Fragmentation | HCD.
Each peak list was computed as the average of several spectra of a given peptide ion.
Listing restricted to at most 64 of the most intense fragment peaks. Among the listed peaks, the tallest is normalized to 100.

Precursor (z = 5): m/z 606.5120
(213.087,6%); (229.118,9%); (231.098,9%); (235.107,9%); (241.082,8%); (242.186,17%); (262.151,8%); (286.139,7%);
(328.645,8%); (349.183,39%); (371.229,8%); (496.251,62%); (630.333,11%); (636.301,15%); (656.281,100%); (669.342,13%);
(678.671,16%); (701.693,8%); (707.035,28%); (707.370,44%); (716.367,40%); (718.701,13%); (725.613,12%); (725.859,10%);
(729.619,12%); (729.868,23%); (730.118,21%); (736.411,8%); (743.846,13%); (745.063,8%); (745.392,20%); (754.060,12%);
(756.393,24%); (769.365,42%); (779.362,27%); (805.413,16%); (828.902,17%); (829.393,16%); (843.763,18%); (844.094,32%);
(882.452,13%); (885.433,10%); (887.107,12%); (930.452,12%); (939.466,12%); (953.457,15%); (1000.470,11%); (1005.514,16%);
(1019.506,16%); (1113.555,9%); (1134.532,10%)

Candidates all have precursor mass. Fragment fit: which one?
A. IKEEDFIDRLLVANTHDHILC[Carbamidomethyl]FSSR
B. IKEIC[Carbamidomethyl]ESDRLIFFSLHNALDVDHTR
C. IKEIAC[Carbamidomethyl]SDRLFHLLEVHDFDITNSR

The answer is A. The b and y ion matches total 25 for A, 3 for B and 3 for C.

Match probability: 99%
Assignments:
229.118,int ID
235.107,int FS
242.186,b2
262.151,y2
328.645,y5++
349.183,y3
371.229,b3
496.251,y4
630.333,b10++
636.301,y10++
656.281,y5
716.367,b18+++
718.701,y18+++
736.411,b12++
743.846,y12++
754.060,b19+++
756.393,y19+++
769.365,y6
779.362,y13++
805.413,y20+++
828.902,y14++
829.393,y14++ M+1
843.763,y21+++
844.094,y21+++ M+1
882.452,y7
885.433,y15++
1005.514,b17++
1019.506,y8
1134.532,y9